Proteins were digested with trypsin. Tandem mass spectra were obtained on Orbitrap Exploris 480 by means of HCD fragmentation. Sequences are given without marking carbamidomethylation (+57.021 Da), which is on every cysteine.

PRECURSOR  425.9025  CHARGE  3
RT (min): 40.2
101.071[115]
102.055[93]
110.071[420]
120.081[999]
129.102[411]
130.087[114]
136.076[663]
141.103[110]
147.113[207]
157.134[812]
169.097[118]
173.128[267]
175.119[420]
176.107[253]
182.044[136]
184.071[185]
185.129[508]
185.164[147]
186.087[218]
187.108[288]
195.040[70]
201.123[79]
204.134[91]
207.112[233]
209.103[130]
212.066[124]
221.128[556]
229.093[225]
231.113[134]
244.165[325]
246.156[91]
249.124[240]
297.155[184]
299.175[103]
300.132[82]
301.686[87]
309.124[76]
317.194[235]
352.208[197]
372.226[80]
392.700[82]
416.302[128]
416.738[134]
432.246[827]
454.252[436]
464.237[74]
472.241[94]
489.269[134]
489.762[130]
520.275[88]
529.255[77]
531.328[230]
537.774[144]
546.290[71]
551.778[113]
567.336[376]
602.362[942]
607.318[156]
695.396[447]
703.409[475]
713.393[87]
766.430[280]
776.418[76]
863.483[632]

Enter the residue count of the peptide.
12 residues.

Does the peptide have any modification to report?
No, none to report.

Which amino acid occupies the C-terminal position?
R = arginine.

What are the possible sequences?
LANNPAQIHAAR
Assignment confidence: 0.99

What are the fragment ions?
imm(Q) = 101.071; imm(H) = 110.071; a2 = 157.134; y1 = 175.119; b2 = 185.129; y2 = 246.156; internal PAQ = 297.155; b3 = 299.175; internal ANN = 300.132; y3 = 317.194; y8(2+) = 432.246; y4 = 454.252; y9(2+) = 489.269; y10-17(2+) = 537.774; y10(2+) = 546.290; y5 = 567.336; y6 = 695.396; y7 = 766.430; y8 = 863.483

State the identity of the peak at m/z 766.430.
The peak at m/z 766.430 comes from y7, that is, the last 7 residues (AQIHAAR), charge 1+.

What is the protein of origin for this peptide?
Pyruvate ferredoxin oxidoreductase (pRL120179, Q1M4S9, Rhizobium johnstonii), residues 772 to 783; number of other genes with the same peptide: 1.

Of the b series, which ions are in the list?
b2 and b3.